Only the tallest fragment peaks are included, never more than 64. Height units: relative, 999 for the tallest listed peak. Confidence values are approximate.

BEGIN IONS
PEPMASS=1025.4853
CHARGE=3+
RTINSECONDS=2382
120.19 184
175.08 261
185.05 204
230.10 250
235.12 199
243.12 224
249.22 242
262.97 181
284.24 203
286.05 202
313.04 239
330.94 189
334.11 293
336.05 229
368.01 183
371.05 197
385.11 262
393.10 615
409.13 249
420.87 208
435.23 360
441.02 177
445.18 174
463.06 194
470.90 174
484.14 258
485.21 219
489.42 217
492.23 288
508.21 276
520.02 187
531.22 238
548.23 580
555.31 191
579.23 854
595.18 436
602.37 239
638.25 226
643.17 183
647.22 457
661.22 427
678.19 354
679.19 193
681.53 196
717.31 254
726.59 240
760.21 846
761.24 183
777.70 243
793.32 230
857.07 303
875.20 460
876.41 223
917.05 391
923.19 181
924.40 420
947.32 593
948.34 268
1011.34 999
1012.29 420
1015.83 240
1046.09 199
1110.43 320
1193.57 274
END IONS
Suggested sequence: IGDYVLVDPSAEEEVC[Carbamidomethyl]STVSM[Oxidation]VVSVSMR - very likely, 95%
Calculated mass: 3073.4294 Da; Precursor error: +1.5 ppm; Source protein: Ribosomal RNA-processing protein 42 (Rrp42, Q29QQ9); Position in protein: 206-233
Annotation:
ion	m/z
y1+	175.08
b3+	286.05
y3+	393.10
y4+	492.23
b5+	548.23
y5+	579.23
b6-H2O+	643.17
b6+	661.22
y6+	678.19
y6+ iso1	679.19
b7+	760.21
b7+ iso1	761.24
b8+	875.20
y8+	924.40
y9+	1011.34
y9+ iso1	1012.29
y10+	1110.43
y11-H2O+	1193.57

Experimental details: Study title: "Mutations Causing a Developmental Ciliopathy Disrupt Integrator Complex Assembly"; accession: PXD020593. The study covers Drosophila melanogaster and Homo sapiens. Sample conditions: strain: S2. Cleavage enzyme: trypsin. Tandem mass spectra were obtained on Orbitrap Fusion. MS2 resolution: low (0.5 m/z tolerance).